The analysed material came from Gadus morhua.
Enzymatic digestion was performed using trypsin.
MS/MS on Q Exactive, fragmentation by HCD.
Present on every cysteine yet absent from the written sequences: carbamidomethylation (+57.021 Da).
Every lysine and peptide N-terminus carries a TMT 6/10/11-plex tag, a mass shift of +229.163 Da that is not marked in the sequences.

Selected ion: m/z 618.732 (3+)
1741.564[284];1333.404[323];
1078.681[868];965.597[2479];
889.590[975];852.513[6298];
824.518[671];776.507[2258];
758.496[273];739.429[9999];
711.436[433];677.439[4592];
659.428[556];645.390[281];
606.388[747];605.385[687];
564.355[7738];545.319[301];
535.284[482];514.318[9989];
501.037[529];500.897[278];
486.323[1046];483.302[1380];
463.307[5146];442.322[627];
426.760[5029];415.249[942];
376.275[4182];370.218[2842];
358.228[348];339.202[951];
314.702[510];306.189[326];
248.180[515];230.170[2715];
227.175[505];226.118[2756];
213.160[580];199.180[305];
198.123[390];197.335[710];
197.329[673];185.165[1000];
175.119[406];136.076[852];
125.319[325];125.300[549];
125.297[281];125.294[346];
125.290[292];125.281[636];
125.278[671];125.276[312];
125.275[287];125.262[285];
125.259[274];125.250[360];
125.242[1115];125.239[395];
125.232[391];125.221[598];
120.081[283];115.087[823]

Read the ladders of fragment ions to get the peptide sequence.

The precursor ion at m/z 618.732 carries charge 3+, so its neutral mass is 1853.174 Da.

From the C-terminus, the y series, with water plus one proton (19.018) as its origin:
y1 376.275: +357.257 = K(+229.16)
y2 463.307: +87.032 = S
y3 564.355: +101.048 = T
y4 677.439: +113.084 = L/I
y5 776.507: +99.068 = V
y6 889.590: +113.083 = L/I
From the final y ion to the whole peptide (MH+): 964.59 = unidentified residues

The b-ion series, read from the N-terminus, with a start of 1.007 (one proton):
b1 358.228: +357.221 = Q with the terminal +229.16
b2 415.249: +57.021 = G
b3 514.318: +99.069 = V
b5 739.429: +225.111 = a mass that would fit P + Q
b6 852.513: +113.084 = L/I
b7 965.597: +113.084 = L/I
b8 1078.681: +113.084 = L/I

Partial sequence: QGV[225.111]LLLVLTSK. I and L are not distinguished.

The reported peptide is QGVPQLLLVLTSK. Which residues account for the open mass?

225.111 Da is PQ, whose residues add up to 225.111.
Whole peptide: calculated 1853.176 Da, measured 1853.174.

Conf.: 99%
Peak assignments: 376.275 y1, 463.307 y2, 564.355 y3, 677.439 y4, 776.507 y5, 889.590 y6, 358.228 b1, 415.249 b2, 514.318 b3, 739.429 b5, 852.513 b6, 965.597 b7, 1078.681 b8, 659.428 y4-H2O, 758.496 y5-H2O, 486.323 a3, 711.436 a5, 824.518 a6, 185.165 internal LV-CO, 198.123 internal PQ-CO, 199.180 internal LL-CO, 213.160 internal LV, 226.118 internal PQ, 227.175 internal LL, 339.202 internal PQL, 230.170 tag ion